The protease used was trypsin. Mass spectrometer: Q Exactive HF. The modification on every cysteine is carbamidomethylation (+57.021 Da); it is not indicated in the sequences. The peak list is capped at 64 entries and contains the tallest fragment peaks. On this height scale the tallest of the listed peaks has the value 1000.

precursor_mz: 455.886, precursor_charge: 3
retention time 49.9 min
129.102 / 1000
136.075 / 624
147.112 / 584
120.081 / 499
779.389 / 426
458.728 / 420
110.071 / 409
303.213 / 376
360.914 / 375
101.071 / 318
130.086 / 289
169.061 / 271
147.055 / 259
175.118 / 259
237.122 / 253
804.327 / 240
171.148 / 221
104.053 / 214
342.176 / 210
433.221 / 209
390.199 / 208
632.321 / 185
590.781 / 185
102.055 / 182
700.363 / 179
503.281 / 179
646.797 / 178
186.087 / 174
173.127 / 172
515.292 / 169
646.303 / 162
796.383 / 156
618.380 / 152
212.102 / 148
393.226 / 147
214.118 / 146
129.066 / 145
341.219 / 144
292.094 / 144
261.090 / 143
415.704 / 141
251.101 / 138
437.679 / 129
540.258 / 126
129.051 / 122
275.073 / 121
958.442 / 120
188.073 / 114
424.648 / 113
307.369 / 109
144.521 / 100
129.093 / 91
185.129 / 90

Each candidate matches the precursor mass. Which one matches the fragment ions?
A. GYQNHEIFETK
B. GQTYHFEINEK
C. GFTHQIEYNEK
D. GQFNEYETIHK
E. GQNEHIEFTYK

B

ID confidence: 99%
Peak labels:
mz,ion
101.071,imm(Q)
102.055,imm(E)
110.071,imm(H)
120.081,imm(F)
129.102,y1-H2O
130.086,y1-NH3
136.075,imm(Y)
147.112,y1
169.061,b2-NH3
186.087,b2
390.199,y3
458.728,y7²⁺
503.281,y4
540.258,y8²⁺
590.781,y9²⁺
632.321,y5
646.303,y10-NH3²⁺
779.389,y6
958.442,b8-H2O